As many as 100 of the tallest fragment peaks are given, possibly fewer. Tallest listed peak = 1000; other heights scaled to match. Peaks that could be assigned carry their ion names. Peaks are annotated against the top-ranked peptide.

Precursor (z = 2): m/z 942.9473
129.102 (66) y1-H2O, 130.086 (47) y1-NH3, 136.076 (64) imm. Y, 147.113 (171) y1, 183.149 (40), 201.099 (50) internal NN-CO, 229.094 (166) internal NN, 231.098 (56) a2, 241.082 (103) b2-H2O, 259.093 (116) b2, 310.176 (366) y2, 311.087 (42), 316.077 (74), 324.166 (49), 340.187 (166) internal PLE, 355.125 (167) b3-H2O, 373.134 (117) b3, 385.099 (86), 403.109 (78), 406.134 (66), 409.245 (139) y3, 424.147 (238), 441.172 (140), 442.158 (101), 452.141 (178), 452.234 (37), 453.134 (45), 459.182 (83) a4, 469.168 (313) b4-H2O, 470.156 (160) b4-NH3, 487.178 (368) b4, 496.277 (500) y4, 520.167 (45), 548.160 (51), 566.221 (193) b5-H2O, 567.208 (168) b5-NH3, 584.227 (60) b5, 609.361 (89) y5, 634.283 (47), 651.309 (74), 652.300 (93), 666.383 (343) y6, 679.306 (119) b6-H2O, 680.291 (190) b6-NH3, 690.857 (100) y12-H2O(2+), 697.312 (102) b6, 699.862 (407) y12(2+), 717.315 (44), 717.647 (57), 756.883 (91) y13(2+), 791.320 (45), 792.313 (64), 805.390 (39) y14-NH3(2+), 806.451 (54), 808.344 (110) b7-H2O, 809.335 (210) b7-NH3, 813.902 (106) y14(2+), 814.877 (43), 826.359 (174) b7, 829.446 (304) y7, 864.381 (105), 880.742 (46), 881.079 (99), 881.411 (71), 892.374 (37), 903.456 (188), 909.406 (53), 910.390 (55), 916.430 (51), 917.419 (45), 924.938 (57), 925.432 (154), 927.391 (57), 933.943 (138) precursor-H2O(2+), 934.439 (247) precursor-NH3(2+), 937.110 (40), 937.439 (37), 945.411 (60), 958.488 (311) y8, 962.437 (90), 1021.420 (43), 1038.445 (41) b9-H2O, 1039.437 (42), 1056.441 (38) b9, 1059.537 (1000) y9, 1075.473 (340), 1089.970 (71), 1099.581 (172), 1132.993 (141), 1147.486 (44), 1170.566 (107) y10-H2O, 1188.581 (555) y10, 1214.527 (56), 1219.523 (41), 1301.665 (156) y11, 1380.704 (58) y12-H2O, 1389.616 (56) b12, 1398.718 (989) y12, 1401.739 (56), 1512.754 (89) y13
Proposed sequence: EENNPLETEYGLSVYK - 99%
PTMs: none
Chemical formula: C83H125N19O31
Calculated mass: 1883.8789 Da
Explained intensity: 71%
Bonds covered: 14 of 15
Source protein: DNA replication licensing factor MCM3 (MCM3, P25205)
Protein positions: 179-194
Protein's organism: Homo sapiens
Order not fixed by the main ion series: none

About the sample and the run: Sample source (organism): Homo sapiens. Fragmentation | HCD.